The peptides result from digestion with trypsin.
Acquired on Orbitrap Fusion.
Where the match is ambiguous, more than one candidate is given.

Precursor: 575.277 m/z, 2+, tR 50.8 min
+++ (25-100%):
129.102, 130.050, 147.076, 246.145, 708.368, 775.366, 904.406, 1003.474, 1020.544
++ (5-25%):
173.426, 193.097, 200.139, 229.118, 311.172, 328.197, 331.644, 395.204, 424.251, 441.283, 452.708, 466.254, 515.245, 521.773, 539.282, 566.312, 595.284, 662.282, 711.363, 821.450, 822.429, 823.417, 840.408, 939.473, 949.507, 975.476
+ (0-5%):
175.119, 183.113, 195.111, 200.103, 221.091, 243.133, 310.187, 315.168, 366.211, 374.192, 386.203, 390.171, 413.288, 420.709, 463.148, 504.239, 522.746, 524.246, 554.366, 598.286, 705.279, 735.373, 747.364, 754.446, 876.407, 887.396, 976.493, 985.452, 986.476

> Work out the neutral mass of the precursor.
The neutral mass is 1148.539 Da, from (m/z − 1.00728) × 2.

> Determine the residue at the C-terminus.
Glutamine (Q)

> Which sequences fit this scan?
KADAEM[Oxidation]IEVQ 0.99

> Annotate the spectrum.
147.076 -> y1; 246.145 -> y2; 200.139 -> b2; 315.168 -> b3; 386.203 -> b4; 515.245 -> b5; 662.282 -> b6; 331.644 -> b6^2; 775.366 -> b7; 904.406 -> b8; 452.708 -> b8^2; 1003.474 -> b9; 130.050 -> y1-17; 229.118 -> y2-17; 183.113 -> b2-17; 598.286 -> b6-64; 711.363 -> b7-64; 840.408 -> b8-64; 939.473 -> b9-64; 876.407 -> a8; 975.476 -> a9; 243.133 -> int. IE; 390.171 -> int. EM[Oxidation]I; 463.148 -> int. DAEM[Oxidation]
Likely co-fragmented peptide: KAQIIAEYGR [z=2] - 175.119 -> y1; 328.197 -> b3; 395.204 -> y3; 441.283 -> b4; 524.246 -> y4; 554.366 -> b5; 595.284 -> y5; 708.368 -> y6; 754.446 -> b7; 821.450 -> y7; 949.507 -> y8; 1020.544 -> y9